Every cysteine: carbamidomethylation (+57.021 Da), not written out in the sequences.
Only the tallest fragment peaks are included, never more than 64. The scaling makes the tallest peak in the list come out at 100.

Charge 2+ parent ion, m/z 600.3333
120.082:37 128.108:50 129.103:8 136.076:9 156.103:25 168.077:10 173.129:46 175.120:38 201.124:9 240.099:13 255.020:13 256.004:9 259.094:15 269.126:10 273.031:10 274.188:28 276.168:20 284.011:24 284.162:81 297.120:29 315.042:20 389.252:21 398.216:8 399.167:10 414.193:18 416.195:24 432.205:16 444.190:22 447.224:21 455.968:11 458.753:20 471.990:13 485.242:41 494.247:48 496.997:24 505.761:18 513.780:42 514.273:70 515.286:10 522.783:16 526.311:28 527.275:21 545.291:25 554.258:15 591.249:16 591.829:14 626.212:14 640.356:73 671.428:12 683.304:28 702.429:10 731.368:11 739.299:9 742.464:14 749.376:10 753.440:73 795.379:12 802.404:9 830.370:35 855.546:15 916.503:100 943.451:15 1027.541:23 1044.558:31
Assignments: 175.120 -> y1+ +R | 276.168 -> y2+ +T | 389.252 -> y3+ +I | 526.311 -> y4+ +H | 640.356 -> y5+ +N | 753.440 -> y6+ +L | 916.503 -> y7+ +Y | 458.753 -> y7++ | 1044.558 -> y8+ +Q | 522.783 -> y8++ | 156.103 -> b1+ +[Acetyl]-I | 284.162 -> b2+ +Q | 447.224 -> b3+ +Y | 1027.541 -> y8-NH3+ | 513.780 -> y8-H2O++ | 514.273 -> y8-NH3++ | 128.108 -> a1+ | 136.076 -> Imm-Y
Candidate peptides: {"[Acetyl]-IQYLNHITR": "99%"}
Mods: acetylation on the N-terminus | Molecular formula: C54H86N16O15 | Backbone bonds with an ion: 8 of 8 | Stretches of unproven order: none

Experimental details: The analysed material came from Homo sapiens. Protein cleavage by trypsin. Fragmentation was carried out by HCD.